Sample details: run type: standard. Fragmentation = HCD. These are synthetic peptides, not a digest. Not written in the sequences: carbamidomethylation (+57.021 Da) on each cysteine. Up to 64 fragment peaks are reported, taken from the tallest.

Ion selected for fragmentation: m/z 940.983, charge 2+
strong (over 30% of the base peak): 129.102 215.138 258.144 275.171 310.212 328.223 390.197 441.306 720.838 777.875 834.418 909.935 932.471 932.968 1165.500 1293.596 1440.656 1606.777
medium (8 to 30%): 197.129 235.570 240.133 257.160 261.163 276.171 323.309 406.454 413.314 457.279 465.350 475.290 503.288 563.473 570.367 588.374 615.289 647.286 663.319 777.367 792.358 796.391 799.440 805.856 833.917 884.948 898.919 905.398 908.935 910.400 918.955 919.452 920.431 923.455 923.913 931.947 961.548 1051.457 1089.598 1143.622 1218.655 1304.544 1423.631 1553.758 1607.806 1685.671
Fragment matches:
y2 +QK 275.17
y3 +D 390.20
y4 +I 503.29
y5 +C 663.32
y6 +E 792.36
y7 +Q 920.43
y8 +M 1051.46
y9 +N 1165.50
y10 +K 1293.60
y11 +F 1440.66
y11++ 720.84
y12 +I 1553.76
y12++ 777.37
y13++ +I 833.92
b2 +LT 215.14
b3 +I 328.22
b4 +I 441.31
b5 +F 588.37
b8 +KNM 961.55
b9 +Q 1089.60
b10 +E 1218.66
b13 +CID 1606.78
y1-H2O 129.10
y2-H2O 257.16
y2-NH3 258.14
y11-NH3 1423.63
b2-H2O 197.13
b3-H2O 310.21
b5-H2O 570.37
a4 413.31
parent-NH3++ 932.47
int. FK 276.17
int. TIIF 475.29
y12++ 13C 777.88
y13++ 13C 834.42
parent-NH3++ 13C 932.97
Best hit: LTIIFKNMQECIDQK (0.99)
Elemental formula: C82H137N21O25S2
Theoretical neutral mass: 1879.9536 Da
Measured neutral mass: 1879.951 Da
Residues whose order the peaks leave open: L1-T2, Q14-K15